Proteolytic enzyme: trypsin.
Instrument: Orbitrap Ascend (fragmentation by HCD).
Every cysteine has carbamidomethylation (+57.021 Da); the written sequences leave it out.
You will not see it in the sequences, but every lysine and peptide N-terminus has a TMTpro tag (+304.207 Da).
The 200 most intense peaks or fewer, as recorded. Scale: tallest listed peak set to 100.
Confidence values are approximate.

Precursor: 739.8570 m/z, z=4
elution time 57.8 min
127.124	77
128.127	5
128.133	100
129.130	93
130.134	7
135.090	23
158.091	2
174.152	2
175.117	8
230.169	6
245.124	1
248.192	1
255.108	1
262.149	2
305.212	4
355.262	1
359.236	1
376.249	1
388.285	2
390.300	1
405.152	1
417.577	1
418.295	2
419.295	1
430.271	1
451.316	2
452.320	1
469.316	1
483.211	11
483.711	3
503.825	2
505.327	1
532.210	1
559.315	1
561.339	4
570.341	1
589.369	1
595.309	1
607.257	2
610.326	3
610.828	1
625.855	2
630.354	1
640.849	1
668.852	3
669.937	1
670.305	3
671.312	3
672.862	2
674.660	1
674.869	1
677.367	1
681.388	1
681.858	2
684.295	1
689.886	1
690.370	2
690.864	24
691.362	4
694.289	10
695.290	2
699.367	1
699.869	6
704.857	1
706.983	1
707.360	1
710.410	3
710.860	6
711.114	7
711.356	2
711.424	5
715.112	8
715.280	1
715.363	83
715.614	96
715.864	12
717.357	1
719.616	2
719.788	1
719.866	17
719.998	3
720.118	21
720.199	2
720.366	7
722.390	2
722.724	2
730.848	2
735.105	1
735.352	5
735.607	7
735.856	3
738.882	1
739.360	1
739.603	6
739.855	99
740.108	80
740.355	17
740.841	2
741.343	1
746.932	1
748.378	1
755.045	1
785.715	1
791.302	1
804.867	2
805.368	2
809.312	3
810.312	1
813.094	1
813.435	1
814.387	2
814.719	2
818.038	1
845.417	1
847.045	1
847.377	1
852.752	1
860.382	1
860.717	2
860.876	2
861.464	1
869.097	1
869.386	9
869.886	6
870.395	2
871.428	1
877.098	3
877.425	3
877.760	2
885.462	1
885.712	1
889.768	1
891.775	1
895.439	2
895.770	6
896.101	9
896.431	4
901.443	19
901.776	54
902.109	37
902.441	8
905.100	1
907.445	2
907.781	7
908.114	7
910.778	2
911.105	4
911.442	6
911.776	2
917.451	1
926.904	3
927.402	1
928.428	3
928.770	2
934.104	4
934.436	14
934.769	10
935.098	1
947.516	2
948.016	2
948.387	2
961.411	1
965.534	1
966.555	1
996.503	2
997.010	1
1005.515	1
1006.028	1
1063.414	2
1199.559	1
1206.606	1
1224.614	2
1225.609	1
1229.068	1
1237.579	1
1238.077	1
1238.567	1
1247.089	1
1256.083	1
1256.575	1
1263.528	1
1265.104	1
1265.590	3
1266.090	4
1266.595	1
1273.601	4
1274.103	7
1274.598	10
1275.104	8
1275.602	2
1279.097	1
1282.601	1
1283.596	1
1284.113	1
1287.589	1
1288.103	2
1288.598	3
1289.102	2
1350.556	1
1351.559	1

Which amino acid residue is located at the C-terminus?
Arginine (R)

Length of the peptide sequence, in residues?
20 residues.

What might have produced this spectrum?
LSKS(ph)DEQLSSLDRDSGQCSR
Match probability: 90%
Other contenders: LS(ph)KSDEQLSSLDRDSGQCSR [10%]
Same sequence; the site is what is uncertain.

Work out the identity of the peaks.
[(175.117, "y1"), (262.149, "y2"), (607.257, "y5"), (694.289, "y6"), (809.312, "y7"), (483.211, "y8++"), (684.295, "y12++"), (804.867, "y14++"), (869.386, "y15++"), (926.904, "y16++"), (818.038, "y18+++"), (847.045, "y19+++"), (418.295, "b1"), (505.327, "b2"), (469.316, "b3++"), (610.326, "b5++"), (996.503, "b12++"), (755.045, "b14+++"), (158.091, "y1-NH3"), (245.124, "y2-NH3"), (405.152, "y3-NH3"), (791.302, "y7-H2O"), (948.387, "y8-NH3"), (1063.414, "y9-NH3"), (532.210, "y9-NH3++"), (1263.528, "y11-NH3"), (1350.556, "y12-NH3"), (860.382, "y15-H2O++"), (860.876, "y15-NH3++"), (961.411, "y17-H3PO4++"), (503.825, "b4-H3PO4++"), (561.339, "b5-H3PO4++"), (625.855, "b6-H3PO4++"), (689.886, "b7-H3PO4++"), (947.516, "b12-H3PO4++"), (390.300, "a1"), (715.363, "p-H3PO4++++"), (735.352, "p-H2O++++"), (735.607, "p-NH3++++"), (739.855, "p++++"), (305.212, "tag ion"), (127.124, "tag reporter"), (128.127, "tag reporter"), (128.133, "tag reporter"), (129.130, "tag reporter"), (130.134, "tag reporter"), (419.295, "b1 isotope"), (483.711, "y8++ isotope"), (610.828, "b5++ isotope"), (695.290, "y6 isotope"), (715.614, "p-H3PO4++++ isotope"), (715.864, "p-H3PO4++++ 2nd isotope"), (735.856, "p-NH3++++ isotope"), (740.108, "p++++ isotope"), (740.355, "p++++ 2nd isotope"), (805.368, "y14++ isotope"), (810.312, "y7 isotope"), (847.377, "y19+++ isotope"), (869.886, "y15++ isotope"), (870.395, "y15++ 2nd isotope"), (927.402, "y16++ isotope"), (948.016, "b12-H3PO4++ isotope"), (997.010, "b12++ isotope"), (1351.559, "y12-NH3 isotope")]

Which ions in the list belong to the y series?
y1, y2, y5, y6, y7, y8, y12, y14, y15, y16, y18 and y19.

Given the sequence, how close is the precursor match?
Error -9.0 ppm vs. calculated m/z 739.8636.